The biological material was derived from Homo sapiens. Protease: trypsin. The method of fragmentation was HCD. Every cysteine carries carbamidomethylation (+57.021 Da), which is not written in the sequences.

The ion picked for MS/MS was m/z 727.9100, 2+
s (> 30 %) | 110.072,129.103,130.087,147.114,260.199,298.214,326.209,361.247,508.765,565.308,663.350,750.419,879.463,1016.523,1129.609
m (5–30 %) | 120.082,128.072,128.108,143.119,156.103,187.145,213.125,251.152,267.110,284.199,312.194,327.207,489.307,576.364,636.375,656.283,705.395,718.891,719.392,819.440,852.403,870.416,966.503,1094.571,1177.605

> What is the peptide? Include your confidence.
[Acetyl]-IGILHENFQTLK (prob. 99%)

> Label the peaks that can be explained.
147.114 -> y1 +K, 260.199 -> y2 +L, 361.247 -> y3 +T, 489.307 -> y4 +Q, 636.375 -> y5 +F, 750.419 -> y6 +N, 879.463 -> y7 +E, 1016.523 -> y8 +H, 508.765 -> y8(2+), 1129.609 -> y9 +L, 565.308 -> y9(2+), 156.103 -> b1 +[Acetyl]-I, 213.125 -> b2 +G, 326.209 -> b3 +I, 705.395 -> b6 +LHE, 819.440 -> b7 +N, 966.503 -> b8 +F, 1094.571 -> b9 +Q, 129.103 -> y1-H2O, 130.087 -> y1-NH3, 1177.605 -> b10-H2O, 128.108 -> a1, 298.214 -> a3, 719.392 -> p-NH3(2+), 251.152 -> int(LH), 267.110 -> int(HE), 284.199 -> int(GIL), 110.072 -> H immonium, 120.082 -> F immonium